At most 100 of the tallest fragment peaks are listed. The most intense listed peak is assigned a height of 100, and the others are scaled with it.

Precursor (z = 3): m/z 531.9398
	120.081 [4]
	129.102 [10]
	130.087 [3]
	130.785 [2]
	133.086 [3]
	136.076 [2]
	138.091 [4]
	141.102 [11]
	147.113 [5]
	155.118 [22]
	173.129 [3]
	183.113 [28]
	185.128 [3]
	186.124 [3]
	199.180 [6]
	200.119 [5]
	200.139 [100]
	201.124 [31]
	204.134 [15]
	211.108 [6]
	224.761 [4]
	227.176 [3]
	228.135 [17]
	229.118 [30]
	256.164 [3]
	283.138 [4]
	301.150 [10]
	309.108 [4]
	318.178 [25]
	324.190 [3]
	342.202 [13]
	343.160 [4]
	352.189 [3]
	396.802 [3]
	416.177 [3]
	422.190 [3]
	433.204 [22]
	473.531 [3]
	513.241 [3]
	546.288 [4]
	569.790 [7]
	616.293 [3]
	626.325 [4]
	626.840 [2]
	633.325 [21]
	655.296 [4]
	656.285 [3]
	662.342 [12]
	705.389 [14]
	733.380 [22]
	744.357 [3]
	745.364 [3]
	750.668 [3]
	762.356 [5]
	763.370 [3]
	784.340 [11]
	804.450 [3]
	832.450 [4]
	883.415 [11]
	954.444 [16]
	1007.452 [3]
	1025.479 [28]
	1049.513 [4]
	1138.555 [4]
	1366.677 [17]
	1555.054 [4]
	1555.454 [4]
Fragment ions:
129.102: y1-H2O
130.087: y1-NH3
147.113: y1
173.129: int. SL-CO
183.113: int. SL-H2O
185.128: int. LA
186.124: y2-H2O
199.180: int. LL-CO
200.139: a2
201.124: int. SL
204.134: y2
211.108: b2-NH3
227.176: int. LL
228.135: b2
229.118: int. LD
256.164: int. LAA
301.150: y3-NH3
318.178: y3
342.202: int. LDL
343.160: b3
416.177: y4-NH3
433.204: y4
513.241: y10 2+
546.288: y5
569.790: y11 2+
616.293: y6-NH3
626.325: y12 2+
633.325: y6
784.340: y7
883.415: y8
954.444: y9
1025.479: y10
1138.555: y11
1366.677: y13
Proposed sequence: NLDLLAAVESLDNGK plus a sodium ion in place of a proton (+21.982 Da), site not determined (confidence 90%)
From protein: Aldehyde dehydrogenase (BJF96_g7982, A0A2J8BVM0)
Position in protein: 95-109
Organism: Verticillium dahliae

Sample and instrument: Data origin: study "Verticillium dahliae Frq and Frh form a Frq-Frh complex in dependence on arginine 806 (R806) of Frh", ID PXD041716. Source organism: Verticillium dahliae JR2. Sample conditions: strain: JR2; material: mycelium; medium: simulated xylem medium; time: 2 days; extract: GFP pull-down eluate. The protease used was trypsin. Spectra were acquired on Q Exactive HF. Where isotope peaks gave a fragment's charge, it was converted to its singly charged m/z.